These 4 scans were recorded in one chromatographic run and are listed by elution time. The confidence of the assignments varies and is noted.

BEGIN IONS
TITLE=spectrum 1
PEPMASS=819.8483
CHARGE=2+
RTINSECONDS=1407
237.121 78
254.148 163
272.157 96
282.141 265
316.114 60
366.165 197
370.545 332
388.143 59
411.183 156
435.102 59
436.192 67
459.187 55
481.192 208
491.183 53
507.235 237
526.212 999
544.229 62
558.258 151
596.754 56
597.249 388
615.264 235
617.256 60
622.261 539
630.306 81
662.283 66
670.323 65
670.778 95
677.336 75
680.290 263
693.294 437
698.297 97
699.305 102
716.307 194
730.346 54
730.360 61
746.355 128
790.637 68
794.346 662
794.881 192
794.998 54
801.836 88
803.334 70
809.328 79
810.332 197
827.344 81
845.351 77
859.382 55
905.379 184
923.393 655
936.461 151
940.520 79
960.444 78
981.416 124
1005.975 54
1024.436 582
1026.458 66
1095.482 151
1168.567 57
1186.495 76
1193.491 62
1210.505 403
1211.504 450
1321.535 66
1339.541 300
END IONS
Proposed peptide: [Carbamidomethyl]-ELEDATETADAM[Oxidation]NR [tentative, 45%]; E[Carbamidomethyl]LEDATETADAM[Oxidation]NR [speculative, 20%]; another sequence or form [speculative, 35%]
These differ only in where the modification sits.
Assigned peaks under the best match: y_3 at 436.192; y_4 at 507.235; y_5 at 622.261; y_6 at 693.294; y_7 at 794.346; y_8 at 923.393; y_9 at 1024.436; y_10 at 1095.482; y_11 at 1210.505; y_12 at 1339.541; b_4 at 544.229; b_5 at 615.264; b_6 at 716.307; b_7 at 845.351; y_7-CH4SO at 730.346; y_8-H2O at 905.379; y_9-CH4SO at 960.444; y_11-NH3 at 1193.491; y_11-H2O²⁺ at 596.754; y_12-H2O at 1321.535; b_2-H2O at 282.141; b_3-H2O at 411.183; b_4-H2O at 526.212; b_5-H2O at 597.249; b_6-H2O at 698.297; b_7-H2O at 827.344; a_2 at 272.157; internal EDA at 316.114; y_11 isotope at 1211.504

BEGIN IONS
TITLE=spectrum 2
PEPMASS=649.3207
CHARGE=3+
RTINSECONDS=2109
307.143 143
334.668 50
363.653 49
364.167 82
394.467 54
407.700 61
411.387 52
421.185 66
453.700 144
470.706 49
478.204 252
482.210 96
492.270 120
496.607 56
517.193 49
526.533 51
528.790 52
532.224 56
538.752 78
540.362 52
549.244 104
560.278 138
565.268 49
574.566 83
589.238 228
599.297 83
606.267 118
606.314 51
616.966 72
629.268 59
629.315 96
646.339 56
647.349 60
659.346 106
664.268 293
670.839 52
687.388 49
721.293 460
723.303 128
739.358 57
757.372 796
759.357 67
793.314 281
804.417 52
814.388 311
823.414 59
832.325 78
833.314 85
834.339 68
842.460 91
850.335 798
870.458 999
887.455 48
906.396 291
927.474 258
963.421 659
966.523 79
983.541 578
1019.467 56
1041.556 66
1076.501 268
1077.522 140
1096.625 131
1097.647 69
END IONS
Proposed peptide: KLEEEQIILED[Carbamidomethyl]QNC[Carbamidomethyl]K [speculative, 35%]; KLEEEQIILE[Carbamidomethyl]DQNC[Carbamidomethyl]K [speculative, 25%]; another sequence or form [tentative, 40%]
These differ only in where the modification sits.
Assigned peaks under the best match: y_2 at 307.143; y_3 at 421.185; y_4 at 549.244; y_5 at 721.293; y_6 at 850.335; y_7 at 963.421; y_7²⁺ at 482.210; y_8 at 1076.501; y_8²⁺ at 538.752; b_5 at 629.315; b_6 at 757.372; b_7 at 870.458; b_8 at 983.541; b_8²⁺ at 492.270; b_9 at 1096.625; y_4-NH3 at 532.224; y_6-H2O at 832.325; y_6-NH3 at 833.314; b_6-H2O at 739.358; b_8-NH3 at 966.523; a_7 at 842.460

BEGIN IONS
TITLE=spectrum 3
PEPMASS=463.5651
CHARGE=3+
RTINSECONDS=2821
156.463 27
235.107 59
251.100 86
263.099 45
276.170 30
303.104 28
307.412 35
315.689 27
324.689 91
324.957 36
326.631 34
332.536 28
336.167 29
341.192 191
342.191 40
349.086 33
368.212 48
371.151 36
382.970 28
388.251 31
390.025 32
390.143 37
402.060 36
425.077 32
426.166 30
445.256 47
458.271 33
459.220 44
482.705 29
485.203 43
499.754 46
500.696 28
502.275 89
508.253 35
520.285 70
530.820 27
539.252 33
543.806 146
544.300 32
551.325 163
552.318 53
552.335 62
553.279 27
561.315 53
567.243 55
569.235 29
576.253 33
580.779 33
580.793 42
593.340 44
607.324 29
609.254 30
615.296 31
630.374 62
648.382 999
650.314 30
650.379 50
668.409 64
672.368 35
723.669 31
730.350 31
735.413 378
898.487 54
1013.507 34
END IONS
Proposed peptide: DLFDYSPPLH[Carbamidomethyl]K [fair, 75%]; another sequence or form [speculative, 25%]
Assigned peaks: y_2 at 341.192; y_4 at 551.325; y_4²⁺ at 276.170; y_5 at 648.382; y_5²⁺ at 324.689; y_6 at 735.413; y_6²⁺ at 368.212; y_7 at 898.487; y_8 at 1013.507; y_9²⁺ at 580.793; internal FDY at 426.166; internal PPLH[Carbamidomethyl] at 502.275; internal LFDY at 539.252

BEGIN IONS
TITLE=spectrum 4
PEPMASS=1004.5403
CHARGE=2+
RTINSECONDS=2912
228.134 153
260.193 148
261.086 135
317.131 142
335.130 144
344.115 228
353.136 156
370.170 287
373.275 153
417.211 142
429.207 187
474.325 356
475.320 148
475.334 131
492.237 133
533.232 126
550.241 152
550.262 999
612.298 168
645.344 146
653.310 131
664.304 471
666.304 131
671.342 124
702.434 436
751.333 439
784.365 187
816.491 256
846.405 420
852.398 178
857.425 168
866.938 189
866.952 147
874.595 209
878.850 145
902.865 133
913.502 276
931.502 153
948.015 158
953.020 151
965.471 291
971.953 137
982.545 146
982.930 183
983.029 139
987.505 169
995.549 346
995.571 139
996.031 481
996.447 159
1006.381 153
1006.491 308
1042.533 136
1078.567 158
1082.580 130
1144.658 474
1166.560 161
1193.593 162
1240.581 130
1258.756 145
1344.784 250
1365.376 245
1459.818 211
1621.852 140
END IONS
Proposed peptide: [Carbamidomethyl]-NSKYNSLTINNDITLLK [fair, 70%]; another sequence or form [speculative, 30%]
Assigned peaks: y_2 at 260.193; y_3 at 373.275; y_4 at 474.325; y_6 at 702.434; y_7 at 816.491; y_10 at 1144.658; y_12 at 1344.784; y_14 at 1621.852; b_4 at 550.262; b_5 at 664.304; b_6 at 751.333; b_8 at 965.471; b_9 at 1078.567; b_16²⁺ at 931.502; y_8-NH3 at 913.502; b_3-NH3 at 370.170; b_4-NH3 at 533.232; b_7-H2O at 846.405; precursor-H2O²⁺ at 995.549; precursor-NH3²⁺ at 996.031; internal IN at 228.134

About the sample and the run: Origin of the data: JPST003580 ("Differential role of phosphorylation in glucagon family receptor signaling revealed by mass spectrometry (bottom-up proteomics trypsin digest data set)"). Derived from Homo sapiens. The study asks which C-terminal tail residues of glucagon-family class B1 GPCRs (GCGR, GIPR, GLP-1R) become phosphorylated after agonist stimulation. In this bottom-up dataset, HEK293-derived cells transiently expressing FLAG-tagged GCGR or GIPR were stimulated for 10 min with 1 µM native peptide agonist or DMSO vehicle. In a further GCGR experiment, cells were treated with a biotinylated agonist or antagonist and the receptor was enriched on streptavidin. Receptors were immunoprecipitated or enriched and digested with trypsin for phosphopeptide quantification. Conditions of this sample: strain: FreeStyle 293-F; material: cells; treatment: glucagon (1-29); dose: 1 µM; time: 10 min. Digestion enzyme: trypsin.